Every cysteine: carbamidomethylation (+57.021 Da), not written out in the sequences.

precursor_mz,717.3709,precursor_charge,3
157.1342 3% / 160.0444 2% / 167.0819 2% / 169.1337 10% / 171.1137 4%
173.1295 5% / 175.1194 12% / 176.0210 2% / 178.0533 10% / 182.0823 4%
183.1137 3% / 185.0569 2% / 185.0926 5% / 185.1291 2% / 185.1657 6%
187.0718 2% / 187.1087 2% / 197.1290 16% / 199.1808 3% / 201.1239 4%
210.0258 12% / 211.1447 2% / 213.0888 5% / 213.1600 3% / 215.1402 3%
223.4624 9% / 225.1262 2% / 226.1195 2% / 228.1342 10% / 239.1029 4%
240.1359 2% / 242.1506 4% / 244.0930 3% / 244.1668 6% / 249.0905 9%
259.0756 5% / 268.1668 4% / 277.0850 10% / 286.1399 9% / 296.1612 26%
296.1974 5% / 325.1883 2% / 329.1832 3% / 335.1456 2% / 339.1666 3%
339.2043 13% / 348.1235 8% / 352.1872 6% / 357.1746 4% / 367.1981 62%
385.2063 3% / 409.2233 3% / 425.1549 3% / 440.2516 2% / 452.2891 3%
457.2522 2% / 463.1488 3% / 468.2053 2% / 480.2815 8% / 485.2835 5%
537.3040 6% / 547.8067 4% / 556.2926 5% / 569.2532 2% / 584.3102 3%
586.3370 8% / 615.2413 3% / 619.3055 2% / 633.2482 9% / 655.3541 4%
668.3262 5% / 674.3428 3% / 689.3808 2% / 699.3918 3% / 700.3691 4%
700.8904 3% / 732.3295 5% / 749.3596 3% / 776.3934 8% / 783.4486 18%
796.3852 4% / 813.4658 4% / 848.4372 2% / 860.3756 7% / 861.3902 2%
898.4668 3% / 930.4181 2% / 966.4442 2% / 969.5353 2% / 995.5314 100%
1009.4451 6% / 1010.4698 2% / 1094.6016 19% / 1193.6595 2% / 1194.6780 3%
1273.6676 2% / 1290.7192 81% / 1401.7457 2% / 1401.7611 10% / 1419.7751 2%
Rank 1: M[Oxidation]EADGLVQPVVPDKVFSFR
How sure: 0.99
Molecular formula: C97H152N24O29S | Calculated mass: 2149.0878 Da | Mass error: +1.4 ppm | Matched intensity: 57% | Protein: ABC transporter ATP-binding protein ARB1 (ARB1, P40024) | Precursor neutral mass: 2149.091 Da
Marked peaks:
175.1194: y1
409.2233: y3
556.2926: y4
655.3541: y5
783.4486: y6
898.4668: y7
995.5314: y8
1094.6016: y9
547.8067: y9^2+
1193.6595: y10
1290.7192: y11
277.0850: b2
348.1235: b3
463.1488: b4
633.2482: b6
732.3295: b7
860.3756: b8
1401.7457: y12-NH3
700.8904: y12-H2O^2+
213.0888: b2-CH4SO
259.0756: b2-H2O
569.2532: b6-CH4SO
615.2413: b6-H2O
668.3262: b7-CH4SO
796.3852: b8-CH4SO
249.0905: a2
169.1337: int PV-CO
171.1137: int GL
185.1657: int LV-CO
187.0718: int AD
197.1290: int PV
213.1600: int LV
226.1195: int QP
228.1342: int VQ
244.0930: int ADG
286.1399: int DGL
296.1974: int PVV
325.1883: int VQP
357.1746: int ADGL
385.2063: int DGLV
440.2516: int VPDK

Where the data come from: Species listed for the study: Chlamydomonas reinhardtii and Saccharomyces cerevisiae. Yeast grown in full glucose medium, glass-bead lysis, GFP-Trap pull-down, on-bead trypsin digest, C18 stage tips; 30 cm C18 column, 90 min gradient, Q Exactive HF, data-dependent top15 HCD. Sample conditions: material: cell lysate; medium: full medium with 2% glucose; extract: GFP-Trap co-immunoprecipitation, on-bead tryptic digest. Enzyme: trypsin. Spectrometer: Q Exactive HF. Fragments with a clear isotope pattern were recalculated as singly charged ions.